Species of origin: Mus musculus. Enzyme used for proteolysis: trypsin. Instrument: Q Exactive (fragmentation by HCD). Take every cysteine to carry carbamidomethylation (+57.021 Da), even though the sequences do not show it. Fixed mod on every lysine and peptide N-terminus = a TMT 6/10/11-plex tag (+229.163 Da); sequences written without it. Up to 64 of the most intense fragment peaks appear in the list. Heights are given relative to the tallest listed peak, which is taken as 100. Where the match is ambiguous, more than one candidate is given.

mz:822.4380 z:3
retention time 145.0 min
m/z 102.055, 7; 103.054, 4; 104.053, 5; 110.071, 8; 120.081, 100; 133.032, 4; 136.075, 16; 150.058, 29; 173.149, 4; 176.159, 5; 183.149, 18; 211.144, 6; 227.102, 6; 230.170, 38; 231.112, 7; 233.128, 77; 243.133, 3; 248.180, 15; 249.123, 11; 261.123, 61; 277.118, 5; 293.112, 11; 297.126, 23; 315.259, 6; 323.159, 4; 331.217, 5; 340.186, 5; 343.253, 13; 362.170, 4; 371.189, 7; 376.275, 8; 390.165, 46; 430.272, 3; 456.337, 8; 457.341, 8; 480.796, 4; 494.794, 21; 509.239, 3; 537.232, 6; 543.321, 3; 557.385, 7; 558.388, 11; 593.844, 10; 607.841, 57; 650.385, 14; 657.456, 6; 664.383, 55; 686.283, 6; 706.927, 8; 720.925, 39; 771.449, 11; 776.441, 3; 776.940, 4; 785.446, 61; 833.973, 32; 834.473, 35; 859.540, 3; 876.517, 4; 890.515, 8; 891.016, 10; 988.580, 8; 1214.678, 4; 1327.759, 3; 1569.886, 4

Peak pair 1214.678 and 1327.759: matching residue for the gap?
The distance between the peaks is 113.081, which fits the residue mass of leucine or isoleucine (L/I), 113.084.

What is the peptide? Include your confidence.
TNGKEPELLEPIPYEFM (confidence 0.99)

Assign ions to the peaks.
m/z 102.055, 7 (imm(E)); 103.054, 4 (?); 104.053, 5 (imm(M)); 110.071, 8 (?); 120.081, 100 (imm(F)); 133.032, 4 (?); 136.075, 16 (imm(Y)); 150.058, 29 (y1); 173.149, 4 (?); 176.159, 5 (?); 183.149, 18 (internal PI-CO); 211.144, 6 (internal PI); 227.102, 6 (internal EP); 230.170, 38 (intact tag); 231.112, 7 (?); 233.128, 77 (internal PY-CO); 243.133, 3 (internal EL); 248.180, 15 (?); 249.123, 11 (internal EF-CO); 261.123, 61 (internal PY); 277.118, 5 (internal EF); 293.112, 11 (internal YE); 297.126, 23 (y2); 315.259, 6 (?); 323.159, 4 (?); 331.217, 5 (b1); 340.186, 5 (internal PEL); 343.253, 13 (?); 362.170, 4 (?); 371.189, 7 (?); 376.275, 8 (?); 390.165, 46 (internal PYE); 430.272, 3 (b4++); 456.337, 8 (?); 457.341, 8 (?); 480.796, 4 (?); 494.794, 21 (b5++); 509.239, 3 (?); 537.232, 6 (internal PYEF); 543.321, 3 (b6++); 557.385, 7 (?); 558.388, 11 (?); 593.844, 10 (?); 607.841, 57 (b7++); 650.385, 14 (?); 657.456, 6 (?); 664.383, 55 (b8++); 686.283, 6 (y5); 706.927, 8 (?); 720.925, 39 (b9++); 771.449, 11 (?); 776.441, 3 (b10-H2O++); 776.940, 4 (b10-NH3++); 785.446, 61 (b10++); 833.973, 32 (b11++); 834.473, 35 (b11++ isotope); 859.540, 3 (b4); 876.517, 4 (?); 890.515, 8 (b12++); 891.016, 10 (b12++ isotope); 988.580, 8 (b5); 1214.678, 4 (b7); 1327.759, 3 (b8); 1569.886, 4 (b10)

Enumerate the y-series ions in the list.
y1, y2 and y5.

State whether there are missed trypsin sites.
Uncut after K4; total 1.

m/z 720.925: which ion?
m/z 720.925 is due to b9++, that is, the first 9 residues (TNGKEPELL), charge 2+.

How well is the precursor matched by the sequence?
The calculated m/z equals 822.4395; accordingly, the error equals -1.8 ppm.